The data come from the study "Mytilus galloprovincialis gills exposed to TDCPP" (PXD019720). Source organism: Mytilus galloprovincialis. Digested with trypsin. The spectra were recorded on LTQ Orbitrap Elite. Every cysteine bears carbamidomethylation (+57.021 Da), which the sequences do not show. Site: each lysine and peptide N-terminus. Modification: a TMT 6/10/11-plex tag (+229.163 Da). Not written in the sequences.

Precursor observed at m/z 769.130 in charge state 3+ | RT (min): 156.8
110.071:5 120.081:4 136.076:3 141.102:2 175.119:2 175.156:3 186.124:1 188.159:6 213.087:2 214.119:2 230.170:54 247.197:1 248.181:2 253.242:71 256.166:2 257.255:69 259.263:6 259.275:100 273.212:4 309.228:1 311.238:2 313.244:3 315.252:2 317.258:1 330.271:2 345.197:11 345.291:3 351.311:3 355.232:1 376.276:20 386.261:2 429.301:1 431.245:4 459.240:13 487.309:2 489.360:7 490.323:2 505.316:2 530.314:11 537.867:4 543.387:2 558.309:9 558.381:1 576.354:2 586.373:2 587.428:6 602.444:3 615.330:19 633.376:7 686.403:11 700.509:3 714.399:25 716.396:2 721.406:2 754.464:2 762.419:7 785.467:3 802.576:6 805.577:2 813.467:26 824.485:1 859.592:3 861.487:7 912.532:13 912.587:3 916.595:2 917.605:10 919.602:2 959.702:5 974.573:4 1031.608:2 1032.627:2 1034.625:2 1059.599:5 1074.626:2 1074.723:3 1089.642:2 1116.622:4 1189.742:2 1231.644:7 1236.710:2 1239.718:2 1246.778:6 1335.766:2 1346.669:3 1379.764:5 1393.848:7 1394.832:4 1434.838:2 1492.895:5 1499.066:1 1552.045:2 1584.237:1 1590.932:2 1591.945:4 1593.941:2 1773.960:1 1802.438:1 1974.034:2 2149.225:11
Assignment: DNVGVVVFGN[+0.9840]DKLIK
Reliability: 99%
Modified residues: deamidation on N10
Chemical formula: C97[13C]12H180N21[15N]3O29
From protein: ATP synthase subunit alpha (MGAL_10B056553, A0A8B6CRC1)
Taxon: Mytilus galloprovincialis
Precursor neutral mass: 2304.368 Da
Residues whose order the peaks leave open: none
Marked peaks: 230.170 -> cleaved tag, 813.467 -> b6+, 714.399 -> b5+, 376.276 -> y1+, 615.330 -> b4+, 912.532 -> b7+, 459.240 -> b2+, 686.403 -> a5+, 345.197 -> b1+, 530.314 -> a3+, 558.309 -> b3+, 1231.644 -> b10+, 1393.848 -> y8+, 489.360 -> y2+, 1246.778 -> y7+, 1059.599 -> b8+, 959.702 -> y4+, 120.081 -> imm. F, 1116.622 -> b9+, 537.867 -> y5++, 431.245 -> a2+, 1346.669 -> b11+, 602.444 -> y3+, 785.467 -> a6+, 1074.723 -> y5+, 586.373 -> y6-H2O++, 256.166 -> VGV internal, 1031.608 -> a8+, 355.232 -> VGVV internal